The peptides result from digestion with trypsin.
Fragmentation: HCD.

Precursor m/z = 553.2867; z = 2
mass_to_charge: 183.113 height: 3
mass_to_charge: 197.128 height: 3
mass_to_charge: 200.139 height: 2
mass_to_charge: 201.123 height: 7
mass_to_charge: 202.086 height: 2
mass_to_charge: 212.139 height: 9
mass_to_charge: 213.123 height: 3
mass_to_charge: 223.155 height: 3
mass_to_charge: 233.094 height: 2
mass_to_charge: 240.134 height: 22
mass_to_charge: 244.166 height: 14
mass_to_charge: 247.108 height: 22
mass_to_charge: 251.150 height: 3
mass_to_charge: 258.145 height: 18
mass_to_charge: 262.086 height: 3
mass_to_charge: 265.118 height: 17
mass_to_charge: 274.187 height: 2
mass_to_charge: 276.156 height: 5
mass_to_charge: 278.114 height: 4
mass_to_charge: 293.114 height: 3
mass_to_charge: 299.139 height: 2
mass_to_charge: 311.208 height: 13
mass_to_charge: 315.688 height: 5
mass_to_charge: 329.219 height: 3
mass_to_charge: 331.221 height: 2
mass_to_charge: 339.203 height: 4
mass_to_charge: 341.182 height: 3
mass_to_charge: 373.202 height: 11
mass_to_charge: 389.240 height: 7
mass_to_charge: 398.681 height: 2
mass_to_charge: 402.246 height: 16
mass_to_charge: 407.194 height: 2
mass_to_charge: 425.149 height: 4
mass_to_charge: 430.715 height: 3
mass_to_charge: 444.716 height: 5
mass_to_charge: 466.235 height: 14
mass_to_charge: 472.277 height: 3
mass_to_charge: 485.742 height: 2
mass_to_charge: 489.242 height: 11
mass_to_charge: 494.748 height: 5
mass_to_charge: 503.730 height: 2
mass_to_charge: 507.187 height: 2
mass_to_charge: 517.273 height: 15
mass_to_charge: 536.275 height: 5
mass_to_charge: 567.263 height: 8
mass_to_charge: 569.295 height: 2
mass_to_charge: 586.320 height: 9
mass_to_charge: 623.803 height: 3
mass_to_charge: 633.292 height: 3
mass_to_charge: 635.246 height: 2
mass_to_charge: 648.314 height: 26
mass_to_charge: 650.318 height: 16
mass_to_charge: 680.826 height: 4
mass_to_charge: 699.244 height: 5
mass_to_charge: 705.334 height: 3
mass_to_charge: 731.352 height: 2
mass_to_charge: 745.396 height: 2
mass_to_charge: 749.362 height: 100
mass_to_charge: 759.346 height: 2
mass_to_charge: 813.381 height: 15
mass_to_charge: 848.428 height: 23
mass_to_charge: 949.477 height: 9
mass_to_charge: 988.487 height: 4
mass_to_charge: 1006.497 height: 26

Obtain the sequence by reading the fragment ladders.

The precursor has m/z 553.2867 and charge 2+, which gives a neutral mass of 1104.559 Da.

y series | from C-terminus | start H2O + H+ (19.018):
y2 274.187: +255.169 = a gap (could be R + V, in either order)
y3 402.246: +128.059 = Q
y4 517.273: +115.027 = D
y5 648.314: +131.041 = M
y6 749.362: +101.048 = T
y7 848.428: +99.066 = V
y8 949.477: +101.049 = T
y9 1006.497: +57.020 = G
Subtracting the last y ion from MH+: 99.07 = V

Result: VGTVTMDQ<255.169>, incomplete where a mass is shown.

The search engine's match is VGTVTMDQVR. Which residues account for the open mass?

VR weighs 255.170, for the gap of 255.169.
Whole peptide: calculated 1104.560 Da, measured 1104.559.

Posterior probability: 0.99
Peaks accounted for: int(TV-H2O) at 183.113, int(TV) at 201.123, int(TM) at 233.094, b3-H2O at 240.134, b3 at 258.145, y2 at 274.187, b4-H2O at 339.203, y3 at 402.246, y8-H2O^2 at 466.235, y9-H2O^2 at 494.748, y4 at 517.273, y5 at 648.314, y6-H2O at 731.352, y6 at 749.362, y7 at 848.428, y8 at 949.477, y9-H2O at 988.487, y9 at 1006.497
Another precursor seems to contribute: EYYNM[Oxidation]LEK, 2+, precursor 553.25. Ions: y2 at 276.156, b2 at 293.114, y3 at 389.240, y4 at 536.275, y5 at 650.318, y6 at 813.381